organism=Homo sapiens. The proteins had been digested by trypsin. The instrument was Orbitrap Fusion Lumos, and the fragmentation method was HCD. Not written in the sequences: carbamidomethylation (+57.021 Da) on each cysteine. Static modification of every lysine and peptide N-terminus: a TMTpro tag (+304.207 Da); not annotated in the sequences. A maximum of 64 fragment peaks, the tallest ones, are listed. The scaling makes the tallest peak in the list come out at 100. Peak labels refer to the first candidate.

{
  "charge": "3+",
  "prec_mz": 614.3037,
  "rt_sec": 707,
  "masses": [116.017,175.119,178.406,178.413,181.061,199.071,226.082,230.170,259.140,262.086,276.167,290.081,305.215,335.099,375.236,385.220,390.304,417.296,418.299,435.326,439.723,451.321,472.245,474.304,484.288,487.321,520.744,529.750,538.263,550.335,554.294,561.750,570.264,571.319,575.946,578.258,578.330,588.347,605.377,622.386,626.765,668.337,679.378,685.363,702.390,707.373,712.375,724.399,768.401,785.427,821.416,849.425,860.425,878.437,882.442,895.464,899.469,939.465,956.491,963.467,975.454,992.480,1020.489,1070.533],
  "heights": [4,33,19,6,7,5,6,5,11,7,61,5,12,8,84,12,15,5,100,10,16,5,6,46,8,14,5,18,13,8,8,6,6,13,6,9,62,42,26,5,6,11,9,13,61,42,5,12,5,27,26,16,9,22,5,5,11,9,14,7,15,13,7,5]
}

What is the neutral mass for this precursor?
1839.889 Da; that is (m/z − 1.00728) times 3.

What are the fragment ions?
y1 175.119, y2-NH3 259.140, internal NM(ox) 262.086, y2 276.167, internal CE 290.081, tag ion 305.215, y3 375.236, a1 390.304, b1 418.299, y4 474.304, a2 550.335, y5-NH3 571.319, b2 578.330, y5 588.347, a3 679.378, y6-NH3 685.363, y6 702.390, b3 707.373, y7-CH4SO 785.427, b4 821.416, y7 849.425, b5-H2O 860.425, b5 878.437, y8-CH4SO 899.469, y9-CH4SO 956.491, y8 963.467, b6-NH3 975.454, b6 992.480, y9 1020.489, y10-CH4SO 1070.533

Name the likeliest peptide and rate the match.
LCENGNM(ox)NNVVTR - 99%

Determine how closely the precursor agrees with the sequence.
The calculated m/z equals 614.3037; accordingly, the error equals 0.0 ppm.